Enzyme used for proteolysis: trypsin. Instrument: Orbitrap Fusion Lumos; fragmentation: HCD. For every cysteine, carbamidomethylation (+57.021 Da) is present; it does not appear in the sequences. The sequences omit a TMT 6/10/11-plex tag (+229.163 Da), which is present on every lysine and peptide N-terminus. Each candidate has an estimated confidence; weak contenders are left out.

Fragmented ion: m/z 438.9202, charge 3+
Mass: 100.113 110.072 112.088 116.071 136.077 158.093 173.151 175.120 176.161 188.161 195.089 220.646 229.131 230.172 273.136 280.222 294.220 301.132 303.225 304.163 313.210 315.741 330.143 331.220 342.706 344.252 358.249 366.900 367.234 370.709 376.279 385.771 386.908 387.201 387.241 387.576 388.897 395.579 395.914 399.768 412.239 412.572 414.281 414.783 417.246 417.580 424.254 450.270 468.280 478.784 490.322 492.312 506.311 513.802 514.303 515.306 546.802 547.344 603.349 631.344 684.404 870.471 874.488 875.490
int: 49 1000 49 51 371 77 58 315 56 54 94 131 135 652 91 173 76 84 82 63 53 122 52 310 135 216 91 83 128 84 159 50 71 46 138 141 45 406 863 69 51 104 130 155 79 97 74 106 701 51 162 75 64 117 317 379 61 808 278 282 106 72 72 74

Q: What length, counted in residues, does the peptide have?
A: It contains 7 residues.

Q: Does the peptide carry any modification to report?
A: Nope.

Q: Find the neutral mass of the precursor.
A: It is 1313.739 Da, since (m/z − 1.00728) × 3 gives that value.

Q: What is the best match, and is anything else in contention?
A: THYHGNK
Assignment confidence: secure

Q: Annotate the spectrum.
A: 110.07: H immonium; 547.34: y3; 468.28: b2; 230.17: cleaved tag; 136.08: Y immonium; 331.22: b1; 631.34: b3; 603.35: a3; 490.32: y2; 376.28: y1; 342.71: y4^2; 684.40: y4; 450.27: b2-H2O; 303.23: a1

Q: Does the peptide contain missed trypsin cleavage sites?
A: Missed cleavages: none.

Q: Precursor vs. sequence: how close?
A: The calculated m/z comes out at 438.9155, for an error of +10.8 ppm.

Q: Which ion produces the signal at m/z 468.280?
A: m/z 468.280 represents b2, namely the first 2 residues (TH), charge 1+.

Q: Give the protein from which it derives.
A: Citrate synthase (Dhaf_0903, B8FY79), residues 195 to 201.